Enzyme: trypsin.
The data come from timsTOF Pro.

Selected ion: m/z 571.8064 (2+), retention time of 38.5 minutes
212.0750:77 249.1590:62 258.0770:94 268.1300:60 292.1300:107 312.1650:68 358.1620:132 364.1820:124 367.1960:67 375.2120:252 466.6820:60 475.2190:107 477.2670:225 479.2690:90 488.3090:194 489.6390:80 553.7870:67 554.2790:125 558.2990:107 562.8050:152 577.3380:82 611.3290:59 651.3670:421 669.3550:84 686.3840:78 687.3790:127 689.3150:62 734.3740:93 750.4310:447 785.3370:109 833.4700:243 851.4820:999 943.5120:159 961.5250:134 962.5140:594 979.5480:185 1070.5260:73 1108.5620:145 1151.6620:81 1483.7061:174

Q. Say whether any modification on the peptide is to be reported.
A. No modification to report.

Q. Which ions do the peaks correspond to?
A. 292.1300 -> b2, 475.2190 -> b4-NH3, 477.2670 -> int TVYL, 488.3090 -> y4, 562.8050 -> prec-H2O++, 651.3670 -> y5, 750.4310 -> y6, 833.4700 -> y7-H2O, 851.4820 -> y7, 961.5250 -> y8-H2O, 962.5140 -> y8-NH3, 979.5480 -> y8

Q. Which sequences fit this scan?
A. YQTVYLVEK
ID confidence: 0.99
Alternatives: none in contention

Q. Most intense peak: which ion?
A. Assignment for m/z 851.4820: y7, i.e. the last 7 residues (TVYLVEK), charge 1+.

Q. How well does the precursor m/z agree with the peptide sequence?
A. Calc. m/z 571.8082, error -3.2 ppm.

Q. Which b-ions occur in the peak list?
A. b2.